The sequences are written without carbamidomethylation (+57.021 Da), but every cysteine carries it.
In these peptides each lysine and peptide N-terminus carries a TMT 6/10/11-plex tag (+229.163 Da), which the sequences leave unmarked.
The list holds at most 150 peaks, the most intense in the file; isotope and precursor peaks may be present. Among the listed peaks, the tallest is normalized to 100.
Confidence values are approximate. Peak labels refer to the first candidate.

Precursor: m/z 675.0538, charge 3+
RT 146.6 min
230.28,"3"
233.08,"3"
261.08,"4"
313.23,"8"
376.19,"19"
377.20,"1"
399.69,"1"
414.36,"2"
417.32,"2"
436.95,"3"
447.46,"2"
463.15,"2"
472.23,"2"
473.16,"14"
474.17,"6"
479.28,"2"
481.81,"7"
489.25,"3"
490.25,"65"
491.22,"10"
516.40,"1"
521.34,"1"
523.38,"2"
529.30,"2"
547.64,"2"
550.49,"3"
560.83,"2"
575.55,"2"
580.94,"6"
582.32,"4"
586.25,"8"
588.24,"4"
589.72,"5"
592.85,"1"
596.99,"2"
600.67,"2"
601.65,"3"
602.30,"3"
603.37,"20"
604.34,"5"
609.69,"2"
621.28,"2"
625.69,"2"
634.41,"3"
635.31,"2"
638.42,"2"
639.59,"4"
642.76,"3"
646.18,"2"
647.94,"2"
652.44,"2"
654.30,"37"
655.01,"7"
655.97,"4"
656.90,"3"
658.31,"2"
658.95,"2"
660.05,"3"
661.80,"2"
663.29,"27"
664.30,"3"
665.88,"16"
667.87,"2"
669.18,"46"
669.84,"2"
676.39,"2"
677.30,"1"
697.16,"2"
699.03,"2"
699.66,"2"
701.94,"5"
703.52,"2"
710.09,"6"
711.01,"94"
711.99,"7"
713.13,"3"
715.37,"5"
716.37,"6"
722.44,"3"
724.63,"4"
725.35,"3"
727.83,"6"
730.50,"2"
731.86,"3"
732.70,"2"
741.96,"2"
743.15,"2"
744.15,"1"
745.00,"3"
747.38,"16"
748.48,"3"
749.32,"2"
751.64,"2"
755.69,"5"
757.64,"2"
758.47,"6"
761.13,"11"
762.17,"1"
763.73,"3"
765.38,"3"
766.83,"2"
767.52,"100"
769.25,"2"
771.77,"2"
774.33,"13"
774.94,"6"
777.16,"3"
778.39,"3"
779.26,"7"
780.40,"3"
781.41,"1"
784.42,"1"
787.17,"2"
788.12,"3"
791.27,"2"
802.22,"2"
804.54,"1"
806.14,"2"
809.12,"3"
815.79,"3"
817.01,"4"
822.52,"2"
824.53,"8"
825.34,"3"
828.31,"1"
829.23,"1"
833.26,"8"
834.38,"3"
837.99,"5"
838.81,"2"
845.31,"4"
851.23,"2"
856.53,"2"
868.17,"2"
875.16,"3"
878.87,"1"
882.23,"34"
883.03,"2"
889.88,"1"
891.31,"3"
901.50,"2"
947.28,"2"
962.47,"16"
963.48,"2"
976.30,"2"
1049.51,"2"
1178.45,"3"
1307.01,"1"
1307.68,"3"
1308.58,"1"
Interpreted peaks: y1 at 376.19, y1 M+1 at 377.20, y2 at 490.25, y2 M+1 at 491.22, y3 at 603.37, y3 M+1 at 604.34, b3 at 634.41, b3 M+1 at 635.31, b10^2 at 654.30, parent-H2O^3 at 669.18, b11^2 at 711.01, y4 at 716.37, b4 at 747.38, b4 M+1 at 748.48, b12^2 at 767.52, b13^2 at 824.53, b7 at 962.47, b7 M+1 at 963.48, b10 at 1307.68, b10 M+1 at 1308.58
Leading candidate: YQLLSGASEELLNK (0.99)
Modifications: only the fixed ones | Chemical formula: C85[13C]8H153N19[15N]2O28 | Theoretical neutral mass: 2022.1403 Da | Error: -0.4 ppm | Intensity explained: 49% | Bonds covered: 7 of 13 | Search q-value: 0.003 | Species: Homo sapiens

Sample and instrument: Species of origin: Homo sapiens. The digestion used trypsin. Instrument used: Orbitrap Fusion. Fragmentation used: CID. The fragment scans are low resolution (about ±0.5 m/z).